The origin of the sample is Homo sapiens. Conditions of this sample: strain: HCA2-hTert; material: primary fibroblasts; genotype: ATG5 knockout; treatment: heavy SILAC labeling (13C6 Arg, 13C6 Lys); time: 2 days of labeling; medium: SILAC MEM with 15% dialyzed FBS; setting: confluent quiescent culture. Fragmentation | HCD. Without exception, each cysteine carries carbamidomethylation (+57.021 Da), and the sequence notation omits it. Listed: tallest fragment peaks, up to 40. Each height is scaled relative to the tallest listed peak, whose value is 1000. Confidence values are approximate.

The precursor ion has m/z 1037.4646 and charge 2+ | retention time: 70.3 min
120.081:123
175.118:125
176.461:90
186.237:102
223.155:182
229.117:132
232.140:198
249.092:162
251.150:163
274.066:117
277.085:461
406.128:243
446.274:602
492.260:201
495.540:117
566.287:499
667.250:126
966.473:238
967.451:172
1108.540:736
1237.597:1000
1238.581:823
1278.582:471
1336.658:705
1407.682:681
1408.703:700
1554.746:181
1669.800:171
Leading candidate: M(ox)EENFAVEAANYQDTIGR
ID confidence: confident
Calculated monoisotopic mass: 2072.9109 Da | Protein match: Vimentin (VIM, P08670) | Protein positions: 347-364 | Organism: Homo sapiens | Order taken from the database: M1-E2, N11-D14, T15-I16
Marked peaks:
120.081,imm. F
175.118,y1
229.117,int. VE
232.140,y2
249.092,a2
277.085,b2
406.128,b3
446.274,y4
667.250,b5
966.473,y8
1108.540,y10
1237.597,y11
1336.658,y12
1407.682,y13
1554.746,y14